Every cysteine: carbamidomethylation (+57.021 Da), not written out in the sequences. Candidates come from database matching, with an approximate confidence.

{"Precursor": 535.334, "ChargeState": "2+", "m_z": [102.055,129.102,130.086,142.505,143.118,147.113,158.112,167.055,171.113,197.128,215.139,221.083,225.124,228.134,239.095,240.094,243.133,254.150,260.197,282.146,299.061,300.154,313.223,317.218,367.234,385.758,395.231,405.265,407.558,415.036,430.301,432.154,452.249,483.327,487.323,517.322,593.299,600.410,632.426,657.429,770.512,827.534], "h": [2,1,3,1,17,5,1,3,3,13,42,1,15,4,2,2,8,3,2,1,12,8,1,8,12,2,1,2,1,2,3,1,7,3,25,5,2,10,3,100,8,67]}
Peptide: ELGLGLGLGLK
How sure: 99%
Molecular formula: C49H88N12O14
Calculated monoisotopic mass: 1068.6543 Da
Explained intensity: 83%
Bond coverage: 9 of 10
Protein match: RNA-binding protein 42 (RBM42, Q9BTD8)
Location: 236-246
Precursor neutral mass: 1068.653 Da
Order not shown by the fragments: E1-L2
Peak labels: 102.055 is a1; 129.102 is y1-H2O; 130.086 is y1-NH3; 143.118 is int LG-CO; 147.113 is y1; 171.113 is int LG; 215.139 is a2; 225.124 is b2-H2O; 228.134 is int GLG; 243.133 is b2; 260.197 is y2; 282.146 is b3-H2O; 300.154 is b3; 317.218 is y3; 385.758 is y8^2; 395.231 is b4-H2O; 430.301 is y4; 452.249 is b5-H2O; 487.323 is y5; 600.410 is y6; 657.429 is y7; 770.512 is y8; 827.534 is y9

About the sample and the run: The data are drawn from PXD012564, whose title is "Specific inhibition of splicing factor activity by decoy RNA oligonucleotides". Material from Homo sapiens was analysed. Decoy RNA oligonucleotides made of tandem repeats of a splicing factor binding motif were designed to bind and inhibit RBFOX1/2, PTBP1 and SRSF1. Biotinylated decoys or a scrambled control oligonucleotide were used to pull down proteins from HEK293 nuclear extracts, in triplicate, and the bound proteins were identified by label-free proteomics. Sample conditions: strain: HEK293; material: nuclear extract; extract: biotinylated RNA oligonucleotide pull-down. The proteins had been digested by trypsin. Which instrument? Q Exactive. Peaks come from MaxQuant's processed lists, in which most multiply charged fragments are given as 1+.